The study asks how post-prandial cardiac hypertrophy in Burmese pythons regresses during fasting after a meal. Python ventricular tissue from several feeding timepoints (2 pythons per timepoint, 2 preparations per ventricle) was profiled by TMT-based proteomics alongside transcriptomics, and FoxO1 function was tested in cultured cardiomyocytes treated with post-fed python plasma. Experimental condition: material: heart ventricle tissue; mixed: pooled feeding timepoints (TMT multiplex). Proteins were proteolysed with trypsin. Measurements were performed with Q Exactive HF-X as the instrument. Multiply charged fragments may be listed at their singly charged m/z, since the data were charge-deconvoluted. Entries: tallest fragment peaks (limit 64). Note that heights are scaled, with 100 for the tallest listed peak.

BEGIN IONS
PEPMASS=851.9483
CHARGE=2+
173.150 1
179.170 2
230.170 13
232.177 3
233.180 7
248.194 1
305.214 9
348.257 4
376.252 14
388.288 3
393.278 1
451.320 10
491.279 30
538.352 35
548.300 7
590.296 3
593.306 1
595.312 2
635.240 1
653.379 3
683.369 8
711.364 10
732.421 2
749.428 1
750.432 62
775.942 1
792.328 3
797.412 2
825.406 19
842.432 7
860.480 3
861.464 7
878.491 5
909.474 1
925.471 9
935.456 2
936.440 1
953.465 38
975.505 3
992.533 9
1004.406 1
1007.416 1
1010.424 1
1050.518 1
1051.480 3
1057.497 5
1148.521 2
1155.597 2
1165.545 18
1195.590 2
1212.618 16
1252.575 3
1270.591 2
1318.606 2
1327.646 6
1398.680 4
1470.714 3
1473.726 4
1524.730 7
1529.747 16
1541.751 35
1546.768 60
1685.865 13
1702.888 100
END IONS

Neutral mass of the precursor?
Using (m/z − 1.00728) × 2, the mass is 1701.882 Da.

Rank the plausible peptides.
1. [TMTpro]-ADGYNQPDSK[TMTpro], confident

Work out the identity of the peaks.
305.21 tag ion, 348.26 a1, 376.25 b1, 451.32 y1, 491.28 b2, 538.35 y2, 548.30 b3, 653.38 y3, 683.37 a4, 711.36 b4, 732.42 y4-H2O, 750.43 y4, 797.41 a5, 825.41 b5, 860.48 y5-H2O, 861.46 y5-NH3, 878.49 y5, 925.47 a6, 935.46 b6-H2O, 936.44 b6-NH3, 953.47 b6, 975.51 y6-NH3, 992.53 y6, 1050.52 b7, 1148.52 b8-NH3, 1155.60 y7, 1165.55 b8, 1195.59 y8-NH3, 1212.62 y8, 1252.58 b9, 1327.65 y9, 1702.89 precursor

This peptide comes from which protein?
Heterogeneous nuclear ribonucleoprotein R (HNRNPR, A0A9F2WFY3), residues 574 to 583 (shared; other genes: 1).

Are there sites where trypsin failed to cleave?
Zero.

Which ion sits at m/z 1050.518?
It is b7 at m/z 1050.518: the first 7 residues (ADGYNQP), charge 1+.